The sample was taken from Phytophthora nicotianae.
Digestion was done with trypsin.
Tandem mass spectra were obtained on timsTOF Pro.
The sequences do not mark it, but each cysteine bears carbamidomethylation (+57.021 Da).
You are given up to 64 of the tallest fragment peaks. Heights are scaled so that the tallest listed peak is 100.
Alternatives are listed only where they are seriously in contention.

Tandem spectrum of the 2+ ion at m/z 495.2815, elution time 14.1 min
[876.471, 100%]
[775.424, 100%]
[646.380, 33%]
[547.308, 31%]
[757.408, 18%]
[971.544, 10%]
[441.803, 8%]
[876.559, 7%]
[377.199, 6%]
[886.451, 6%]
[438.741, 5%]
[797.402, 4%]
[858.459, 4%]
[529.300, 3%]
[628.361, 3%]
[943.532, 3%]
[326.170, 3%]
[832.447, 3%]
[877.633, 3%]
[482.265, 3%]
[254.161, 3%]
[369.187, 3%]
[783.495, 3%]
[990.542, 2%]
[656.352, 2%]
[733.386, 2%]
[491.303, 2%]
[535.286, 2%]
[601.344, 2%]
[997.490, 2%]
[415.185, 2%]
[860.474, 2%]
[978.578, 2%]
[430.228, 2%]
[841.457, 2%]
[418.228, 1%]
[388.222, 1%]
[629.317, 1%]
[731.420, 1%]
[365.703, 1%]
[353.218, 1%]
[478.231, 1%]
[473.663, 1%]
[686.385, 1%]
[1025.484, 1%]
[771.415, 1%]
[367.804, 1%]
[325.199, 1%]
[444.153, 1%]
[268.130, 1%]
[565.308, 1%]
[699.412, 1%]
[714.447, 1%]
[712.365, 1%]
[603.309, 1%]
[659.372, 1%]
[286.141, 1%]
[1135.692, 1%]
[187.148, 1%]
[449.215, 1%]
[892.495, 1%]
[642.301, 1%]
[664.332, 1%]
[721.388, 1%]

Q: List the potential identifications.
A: ITEVGLTEK
Match probability: 0.99
Alternative assignments: nothing close

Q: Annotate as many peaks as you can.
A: 268.130 -> internal-EVG-H2O | 286.141 -> internal-EVG | 326.170 -> b3-H2O | 377.199 -> y3 | 430.228 -> y8-NH3(2+) | 438.741 -> y8(2+) | 482.265 -> b5-H2O | 529.300 -> y5-H2O | 547.308 -> y5 | 628.361 -> y6-H2O | 646.380 -> y6 | 757.408 -> y7-H2O | 775.424 -> y7 | 858.459 -> y8-H2O | 876.471 -> y8